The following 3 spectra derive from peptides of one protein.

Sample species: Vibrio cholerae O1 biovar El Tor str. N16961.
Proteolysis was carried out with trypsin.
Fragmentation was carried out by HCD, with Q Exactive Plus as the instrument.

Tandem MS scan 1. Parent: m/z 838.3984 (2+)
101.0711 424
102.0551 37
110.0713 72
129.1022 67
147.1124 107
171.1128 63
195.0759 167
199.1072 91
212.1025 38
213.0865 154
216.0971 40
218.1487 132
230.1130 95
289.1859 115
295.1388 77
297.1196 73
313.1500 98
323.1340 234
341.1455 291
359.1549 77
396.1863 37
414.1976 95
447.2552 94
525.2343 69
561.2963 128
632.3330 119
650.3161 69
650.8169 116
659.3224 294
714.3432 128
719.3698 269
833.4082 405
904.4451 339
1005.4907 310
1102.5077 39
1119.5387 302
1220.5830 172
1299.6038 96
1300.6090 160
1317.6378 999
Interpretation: ETQPTNTANSANSAAAK
Certainty: 0.99
What each peak is: {"147.1124": "y1", "218.1487": "y2", "289.1859": "y3", "447.2552": "y5", "561.2963": "y6", "632.3330": "y7", "719.3698": "y8", "833.4082": "y9", "904.4451": "y10", "1005.4907": "y11", "1119.5387": "y12", "1220.5830": "y13", "1317.6378": "y14", "659.3224": "y14(2+)", "359.1549": "b3", "129.1022": "y1-18", "1102.5077": "y12-17", "1300.6090": "y14-17", "650.3161": "y14-18(2+)", "714.3432": "y15-18(2+)", "213.0865": "b2-18", "341.1455": "b3-18", "102.0551": "a1", "171.1128": "internal PT-28", "199.1072": "internal PT", "212.1025": "internal TQ-18", "216.0971": "internal TN", "230.1130": "internal TQ", "295.1388": "internal PTN-18", "313.1500": "internal PTN", "414.1976": "internal PTNT", "101.0711": "immonium Q"}

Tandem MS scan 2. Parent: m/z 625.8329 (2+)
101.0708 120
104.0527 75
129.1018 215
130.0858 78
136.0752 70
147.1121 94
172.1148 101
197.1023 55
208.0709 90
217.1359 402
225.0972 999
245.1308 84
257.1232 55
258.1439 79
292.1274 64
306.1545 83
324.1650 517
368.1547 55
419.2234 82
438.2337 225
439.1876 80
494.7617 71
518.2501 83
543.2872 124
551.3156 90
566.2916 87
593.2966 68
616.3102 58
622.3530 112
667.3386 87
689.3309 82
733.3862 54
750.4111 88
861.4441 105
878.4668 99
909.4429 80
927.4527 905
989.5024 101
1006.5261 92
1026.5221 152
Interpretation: MLQQQAIYQK
Certainty: 0.99
What each peak is: {"147.1121": "y1", "438.2337": "y3", "551.3156": "y4", "622.3530": "y5", "750.4111": "y6", "878.4668": "y7", "1006.5261": "y8", "245.1308": "b2", "129.1018": "y1-18", "130.0858": "y1-17", "258.1439": "y2-17", "733.3862": "y6-17", "861.4441": "y7-17", "989.5024": "y8-17", "217.1359": "a2", "101.0708": "immonium Q", "104.0527": "immonium M", "136.0752": "immonium Y"}

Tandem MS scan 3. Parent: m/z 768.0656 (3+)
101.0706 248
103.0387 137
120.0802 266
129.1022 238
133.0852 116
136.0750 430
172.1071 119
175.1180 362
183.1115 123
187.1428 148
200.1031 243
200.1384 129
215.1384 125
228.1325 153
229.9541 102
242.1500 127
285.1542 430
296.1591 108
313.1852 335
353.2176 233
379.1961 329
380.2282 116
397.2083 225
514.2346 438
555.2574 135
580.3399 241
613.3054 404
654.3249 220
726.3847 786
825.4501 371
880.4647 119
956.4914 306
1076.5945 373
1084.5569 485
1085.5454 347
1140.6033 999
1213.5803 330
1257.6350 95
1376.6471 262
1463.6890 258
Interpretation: QALTLALQSYEGAMVIVSHDR
Certainty: 0.99
What each peak is: {"175.1180": "y1", "514.2346": "y4", "613.3054": "y5", "726.3847": "y6", "825.4501": "y7", "956.4914": "y8", "1084.5569": "y10", "1213.5803": "y11", "1376.6471": "y12", "1463.6890": "y13", "200.1031": "b2", "313.1852": "b3", "296.1591": "b3-17", "397.2083": "b4-17", "580.3399": "b6-18", "1257.6350": "b12-18", "101.0706": "a1", "172.1071": "a2", "187.1428": "internal LT-28", "215.1384": "internal LT", "242.1500": "internal LQ", "136.0750": "immonium Y"}

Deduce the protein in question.
Probable ATP-binding protein YheS (VC_2608, Q9KNX2).

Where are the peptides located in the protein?
MLQQQAIYQK (268-277), QALTLALQSYEGAMVIVSHDR (493-513), ETQPTNTANSANSAAAK (555-571).

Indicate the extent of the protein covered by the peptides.
Sequence coverage is 7% (48 of 664 residues).